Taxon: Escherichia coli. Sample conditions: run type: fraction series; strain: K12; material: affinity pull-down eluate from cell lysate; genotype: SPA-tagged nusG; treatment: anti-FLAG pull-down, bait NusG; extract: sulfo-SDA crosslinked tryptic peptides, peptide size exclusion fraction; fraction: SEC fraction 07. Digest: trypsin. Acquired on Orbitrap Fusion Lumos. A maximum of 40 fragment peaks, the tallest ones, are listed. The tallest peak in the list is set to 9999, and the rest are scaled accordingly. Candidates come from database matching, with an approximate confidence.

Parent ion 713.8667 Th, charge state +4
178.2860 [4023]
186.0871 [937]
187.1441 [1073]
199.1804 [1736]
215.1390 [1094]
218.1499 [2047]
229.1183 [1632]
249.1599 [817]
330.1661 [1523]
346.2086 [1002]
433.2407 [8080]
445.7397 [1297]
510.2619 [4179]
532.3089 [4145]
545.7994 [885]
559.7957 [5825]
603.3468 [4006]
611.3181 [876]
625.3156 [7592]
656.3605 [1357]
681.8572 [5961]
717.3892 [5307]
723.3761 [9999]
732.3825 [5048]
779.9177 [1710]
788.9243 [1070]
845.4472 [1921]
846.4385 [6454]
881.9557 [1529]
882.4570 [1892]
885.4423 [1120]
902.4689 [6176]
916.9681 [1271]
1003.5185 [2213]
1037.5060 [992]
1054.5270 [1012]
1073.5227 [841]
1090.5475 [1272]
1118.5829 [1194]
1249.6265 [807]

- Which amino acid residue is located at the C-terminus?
  It is lysine (K).

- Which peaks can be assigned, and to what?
  218.1499: y2
346.2086: y3
433.2407: y4
532.3089: y5
603.3468: y6
717.3892: y7
845.4472: y8
902.4689: y9
1003.5185: y10
1090.5475: y11
656.3605: b6
445.7397: b8++
510.2619: b9++
1118.5829: b10
559.7957: b10++
1249.6265: b11
625.3156: b11++
681.8572: b12++
732.3825: b13++
788.9243: b14++
846.4385: b15++
881.9557: b16++
885.4423: y9-NH3
1073.5227: y11-NH3
723.3761: b13-H2O++
779.9177: b14-H2O++
186.0871: int GQ
187.1441: int LT-CO
215.1390: int LT
229.1183: int LD
330.1661: int TID
882.4570: b16++ 13C

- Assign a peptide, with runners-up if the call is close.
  {"KLDVEAPHEVMLTIDASTGQNAVSQAK": "99%"}

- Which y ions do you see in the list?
  y2, y3, y4, y5, y6, y7, y8, y9, y10 and y11.

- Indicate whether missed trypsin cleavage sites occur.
  1 missed: after K1.